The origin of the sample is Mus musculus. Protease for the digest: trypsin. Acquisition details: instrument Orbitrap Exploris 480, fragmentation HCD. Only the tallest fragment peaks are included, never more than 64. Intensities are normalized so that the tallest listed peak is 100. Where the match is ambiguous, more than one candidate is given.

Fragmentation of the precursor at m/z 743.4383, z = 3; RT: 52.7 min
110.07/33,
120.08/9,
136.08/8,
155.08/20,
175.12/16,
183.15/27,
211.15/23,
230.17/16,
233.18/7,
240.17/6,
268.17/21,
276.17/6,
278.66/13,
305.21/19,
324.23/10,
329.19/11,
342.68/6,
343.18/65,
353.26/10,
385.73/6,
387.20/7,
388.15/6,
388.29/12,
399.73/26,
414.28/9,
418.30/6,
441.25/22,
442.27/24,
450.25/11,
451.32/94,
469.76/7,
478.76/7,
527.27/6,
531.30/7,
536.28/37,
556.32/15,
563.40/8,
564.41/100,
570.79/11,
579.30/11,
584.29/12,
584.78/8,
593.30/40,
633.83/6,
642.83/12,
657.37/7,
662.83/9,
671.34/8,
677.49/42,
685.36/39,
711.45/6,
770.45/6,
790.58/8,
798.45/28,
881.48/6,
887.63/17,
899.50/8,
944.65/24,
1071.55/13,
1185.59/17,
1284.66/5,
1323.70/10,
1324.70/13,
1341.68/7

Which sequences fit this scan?
1. (+304.21)-HNELTGDNVGPLILK(+304.21)	99%

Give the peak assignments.
H immonium (110.07), internal-GP (155.08), internal-PL-CO (183.15), internal-PL (211.15), internal-GPL (268.17), b2++ (278.66), cleaved tag (305.21), internal-PLI (324.23), b3++ (343.18), internal-TGDN (388.15), b4++ (399.73), a1 (414.28), b5-H2O++ (441.25), b1 (442.27), b5++ (450.25), y1 (451.32), b6-H2O++ (469.76), b6++ (478.76), b7-H2O++ (527.27), b7++ (536.28), b2 (556.32), y2 (564.41), b8-H2O++ (584.29), b8-NH3++ (584.78), b8++ (593.30), b9-H2O++ (633.83), b9++ (642.83), a3 (657.37), b10-NH3++ (662.83), b10++ (671.34), y3 (677.49), b3 (685.36), a4 (770.45), y4 (790.58), b4 (798.45), b5-H2O (881.48), y5 (887.63), b5 (899.50), y6 (944.65), b7 (1071.55), b8 (1185.59), b9 (1284.66), b10 (1341.68)